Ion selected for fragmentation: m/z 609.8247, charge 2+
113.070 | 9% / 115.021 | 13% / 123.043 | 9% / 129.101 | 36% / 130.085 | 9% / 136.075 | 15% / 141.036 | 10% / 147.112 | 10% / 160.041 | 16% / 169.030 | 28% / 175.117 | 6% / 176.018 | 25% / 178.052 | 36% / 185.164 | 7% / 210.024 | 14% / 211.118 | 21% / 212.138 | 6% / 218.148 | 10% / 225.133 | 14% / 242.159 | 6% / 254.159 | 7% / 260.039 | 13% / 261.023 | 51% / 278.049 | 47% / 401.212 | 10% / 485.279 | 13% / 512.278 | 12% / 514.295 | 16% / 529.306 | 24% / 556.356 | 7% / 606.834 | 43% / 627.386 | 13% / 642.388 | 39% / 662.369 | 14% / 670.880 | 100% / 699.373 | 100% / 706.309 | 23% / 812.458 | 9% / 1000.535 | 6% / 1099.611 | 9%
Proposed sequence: KGFSGDNPVVAK
Confidence: 90%
Other possibilities: none found
Elemental formula: C54H87N15O17
Calculated monoisotopic mass: 1217.6404 Da
Error: -4.6 ppm
Share of listed intensity explained: 12%
Backbone bonds with an ion: 4 of 11
Protein match: Glycine betaine transport system permease protein (opuABC, Q9RJ81)
Species: Streptomyces coelicolor
Measured neutral mass: 1217.635 Da
Order not fixed by the main ion series: K1-D6, P8-V10
Marked peaks:
mz,ion
147.112,y1
218.148,y2
627.386,y6
706.309,b7
129.101,y1-H2O
130.085,y1-NH3

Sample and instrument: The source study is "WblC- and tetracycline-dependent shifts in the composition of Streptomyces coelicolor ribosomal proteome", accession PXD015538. organism=Streptomyces coelicolor A3(2). The study tests whether the antibiotic-responsive transcription factor WblC (WhiB7) changes the protein composition of ribosomes during tetracycline stress in Streptomyces coelicolor. 70S ribosome fractions from untreated wild type, tetracycline-treated wild type and tetracycline-treated ΔwblC cells were compared by label-free quantitative proteomics. Sample details: strain: A3(2); material: 70S ribosome fraction; genotype: wild type; treatment: untreated. For digestion, trypsin was used. Fragmentation was carried out by HCD, with Q Exactive as the instrument.